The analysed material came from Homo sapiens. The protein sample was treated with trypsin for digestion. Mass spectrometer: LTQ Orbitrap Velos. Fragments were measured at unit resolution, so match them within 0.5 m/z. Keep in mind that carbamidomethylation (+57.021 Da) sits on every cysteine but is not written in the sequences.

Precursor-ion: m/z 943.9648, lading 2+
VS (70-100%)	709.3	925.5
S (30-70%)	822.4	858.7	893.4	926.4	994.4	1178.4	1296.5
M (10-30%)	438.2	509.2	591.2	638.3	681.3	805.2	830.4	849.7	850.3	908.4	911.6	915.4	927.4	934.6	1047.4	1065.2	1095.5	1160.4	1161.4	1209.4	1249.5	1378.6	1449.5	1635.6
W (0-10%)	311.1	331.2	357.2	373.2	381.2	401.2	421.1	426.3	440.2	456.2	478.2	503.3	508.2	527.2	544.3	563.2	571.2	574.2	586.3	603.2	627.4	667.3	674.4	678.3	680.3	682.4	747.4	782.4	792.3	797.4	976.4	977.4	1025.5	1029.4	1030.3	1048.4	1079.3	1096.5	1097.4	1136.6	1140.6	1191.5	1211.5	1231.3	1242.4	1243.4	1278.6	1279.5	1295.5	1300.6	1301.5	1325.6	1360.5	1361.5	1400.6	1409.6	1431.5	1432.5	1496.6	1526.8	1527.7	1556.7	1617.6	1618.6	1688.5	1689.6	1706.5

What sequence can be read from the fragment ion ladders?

With a charge of 2+, the precursor at m/z 943.9648 amounts to 1885.915 Da as a neutral molecule.

y ladder, read from the C-terminal end, beginning with water plus a proton (19.018):
y ion 438.2: +419.2 = a gap (residues unknown)
y ion 509.2: +71.0 = A
y ion 638.3: +129.1 = E
y ion 709.3: +71.0 = A
y ion 822.4: +113.1 = L/I
y ion 893.4: +71.0 = A
y ion 994.4: +101.0 = T
y ion 1095.5: +101.1 = T
y ion 1209.4: +113.9 = N
y ion 1296.5: +87.1 = S
y ion 1409.6: +113.1 = L/I
y ion 1556.7: +147.1 = tentatively F, or M(+15.99)
Mass difference, last y ion to MH+: 330.2 = a gap (residues unknown)

b series, read from the N-terminus, starting from a proton (1.007):
b ion 331.2: +330.2 = a gap (residues unknown)
b ion 478.2: +147.0 = tentatively F, or M(+15.99)
b ion 591.2: +113.0 = L/I
b ion 678.3: +87.1 = S
b ion 792.3: +114.0 = N
b ion 1065.2: +272.9 = a mass that would fit C(+57.02) + L/I, or S + W
b ion 1178.4: +113.2 = L/I
b ion 1249.5: +71.1 = A
b ion 1378.6: +129.1 = E
b ion 1449.5: +70.9 = A
b ion 1635.6: +186.1 = W
b ion 1706.5: +70.9 = A
The gap from the last b ion to the whole peptide (MH+, less water) is 162.4, which corresponds to a gap (residues unknown)

Putting the steps together: [330.2][147.0]LSNTTALAEAWA[162.4]. This is not a full sequence. I and L are not distinguished.

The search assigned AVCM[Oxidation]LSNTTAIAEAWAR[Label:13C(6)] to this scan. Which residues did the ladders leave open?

AVC[Carbamidomethyl] weighs 330.136, for the gap of 330.2.
M[Oxidation] weighs 147.035, for the gap of 147.0.
R[Label:13C(6)] weighs 162.121, for the gap of 162.4.
The peptide's calculated mass is 1885.912 Da.

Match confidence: secure, 99%
Explained peaks: 331.2 = b(3), 421.1 = y(3)-17, 438.2 = y(3), 478.2 = b(4), 509.2 = y(4), 563.2 = a(5), 591.2 = b(5), 638.3 = y(5), 678.3 = b(6), 709.3 = y(6), 792.3 = b(7), 805.2 = y(7)-17, 822.4 = y(7), 858.7 = y(15)^2, 893.4 = y(8), 908.4 = y(16)^2, 994.4 = y(9), 1047.4 = b(10)-18, 1065.2 = b(10), 1095.5 = y(10), 1096.5 = y(10) iso1, 1160.4 = b(11)-18, 1178.4 = b(11), 1191.5 = y(11)-18, 1209.4 = y(11), 1231.3 = b(12)-18, 1249.5 = b(12), 1278.6 = y(12)-18, 1279.5 = y(12)-17, 1296.5 = y(12), 1360.5 = b(13)-18, 1378.6 = b(13), 1409.6 = y(13), 1431.5 = b(14)-18, 1449.5 = b(14), 1556.7 = y(14), 1617.6 = b(15)-18, 1635.6 = b(15), 1706.5 = b(16)